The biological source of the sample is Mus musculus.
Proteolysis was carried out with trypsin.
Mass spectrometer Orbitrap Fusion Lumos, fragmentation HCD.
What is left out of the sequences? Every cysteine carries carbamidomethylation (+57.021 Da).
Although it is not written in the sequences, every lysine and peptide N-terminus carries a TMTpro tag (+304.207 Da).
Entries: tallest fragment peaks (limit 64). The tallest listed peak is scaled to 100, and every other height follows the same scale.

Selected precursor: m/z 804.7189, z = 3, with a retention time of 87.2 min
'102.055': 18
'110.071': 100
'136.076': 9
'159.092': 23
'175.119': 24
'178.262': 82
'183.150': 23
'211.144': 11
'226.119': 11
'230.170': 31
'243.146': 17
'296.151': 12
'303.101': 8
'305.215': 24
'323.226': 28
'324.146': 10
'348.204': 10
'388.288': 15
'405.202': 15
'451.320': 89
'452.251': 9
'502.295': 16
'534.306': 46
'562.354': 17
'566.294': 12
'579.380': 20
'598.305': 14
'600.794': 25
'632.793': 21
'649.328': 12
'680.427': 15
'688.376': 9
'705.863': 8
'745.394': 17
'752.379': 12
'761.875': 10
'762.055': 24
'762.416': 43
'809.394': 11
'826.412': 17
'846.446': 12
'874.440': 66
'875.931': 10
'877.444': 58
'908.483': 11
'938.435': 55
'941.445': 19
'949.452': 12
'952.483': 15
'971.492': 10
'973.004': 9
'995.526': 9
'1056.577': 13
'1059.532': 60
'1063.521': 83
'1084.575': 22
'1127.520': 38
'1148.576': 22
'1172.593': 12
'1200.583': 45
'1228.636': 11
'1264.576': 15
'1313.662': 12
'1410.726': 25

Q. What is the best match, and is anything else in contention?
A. M(+15.99)NWGEPIHWDLDM(+15.99)YIR
Confidence in the match: 0.99

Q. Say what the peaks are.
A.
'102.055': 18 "Imm-E"
'110.071': 100 "Imm-H"
'136.076': 9 "Imm-Y"
'159.092': 23 "Imm-W"
'175.119': 24 "y1"
'178.262': 82 "unassigned"
'183.150': 23 "unassigned"
'211.144': 11 "unassigned"
'226.119': 11 "unassigned"
'230.170': 31 "unassigned"
'243.146': 17 "unassigned"
'296.151': 12 "unassigned"
'303.101': 8 "unassigned"
'305.215': 24 "cleaved tag"
'323.226': 28 "unassigned"
'324.146': 10 "unassigned"
'348.204': 10 "int(PIH)"
'388.288': 15 "unassigned"
'405.202': 15 "y6-NH3++"
'451.320': 89 "unassigned"
'452.251': 9 "b1"
'502.295': 16 "b2-CH4SO"
'534.306': 46 "y4-CH4SO"
'562.354': 17 "unassigned"
'566.294': 12 "b2"
'579.380': 20 "unassigned"
'598.305': 14 "y4"
'600.794': 25 "y9-CH4SO++"
'632.793': 21 "y9++"
'649.328': 12 "y5-CH4SO"
'680.427': 15 "unassigned"
'688.376': 9 "b3-CH4SO"
'705.863': 8 "unassigned"
'745.394': 17 "b4-CH4SO"
'752.379': 12 "b3"
'761.875': 10 "unassigned"
'762.055': 24 "unassigned"
'762.416': 43 "y6-CH4SO"
'809.394': 11 "b4"
'826.412': 17 "y6"
'846.446': 12 "unassigned"
'874.440': 66 "b5-CH4SO"
'875.931': 10 "unassigned"
'877.444': 58 "y7-CH4SO"
'908.483': 11 "unassigned"
'938.435': 55 "b5"
'941.445': 19 "y7"
'949.452': 12 "unassigned"
'952.483': 15 "unassigned"
'971.492': 10 "b6-CH4SO"
'973.004': 9 "unassigned"
'995.526': 9 "unassigned"
'1056.577': 13 "unassigned"
'1059.532': 60 "unassigned"
'1063.521': 83 "y8-CH4SO"
'1084.575': 22 "b7-CH4SO"
'1127.520': 38 "y8"
'1148.576': 22 "b7"
'1172.593': 12 "unassigned"
'1200.583': 45 "y9-CH4SO"
'1228.636': 11 "unassigned"
'1264.576': 15 "y9"
'1313.662': 12 "y10-CH4SO"
'1410.726': 25 "y11-CH4SO"